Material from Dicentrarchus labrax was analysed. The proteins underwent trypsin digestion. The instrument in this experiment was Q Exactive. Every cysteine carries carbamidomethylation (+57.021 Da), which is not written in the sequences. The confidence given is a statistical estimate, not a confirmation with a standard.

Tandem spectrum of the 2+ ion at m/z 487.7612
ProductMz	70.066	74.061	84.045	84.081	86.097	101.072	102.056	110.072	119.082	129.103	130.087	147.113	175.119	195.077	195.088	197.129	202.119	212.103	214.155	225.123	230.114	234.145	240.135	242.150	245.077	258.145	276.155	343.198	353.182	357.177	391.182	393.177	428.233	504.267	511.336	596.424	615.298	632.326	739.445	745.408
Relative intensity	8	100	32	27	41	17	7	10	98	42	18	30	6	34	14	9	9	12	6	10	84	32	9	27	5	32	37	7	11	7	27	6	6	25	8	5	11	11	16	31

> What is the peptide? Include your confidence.
TQLQLDEK (99%)

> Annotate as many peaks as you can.
74.061 (a1), 230.114 (b2), 129.103 (y1-H2O), 86.097 (immonium L/I), 276.155 (y2), 84.045 (immonium E-H2O), 258.145 (y2-H2O), 745.408 (y6), 147.113 (y1), 242.150 (int QL), 84.081 (immonium K-NH3), 391.182 (y3), 504.267 (y4), 130.087 (y1-NH3), 101.072 (immonium Q), 212.103 (b2-H2O), 632.326 (y5), 615.298 (y5-NH3), 202.119 (a2), 343.198 (b3), 102.056 (immonium E), 357.177 (int QLD), 428.233 (y7-H2O++), 214.155 (int QL-CO), 245.077 (int DE)

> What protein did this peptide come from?
Uncharacterized protein (slc25a1b, A0A8P4GNK8), residues 83 to 90 (shared; other genes: 6).

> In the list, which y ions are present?
y1, y2, y3, y4, y5 and y6.

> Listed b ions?
b2 and b3.

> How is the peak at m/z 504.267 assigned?
What appears at m/z 504.267 is y4, namely the last 4 residues (LDEK), charge 1+.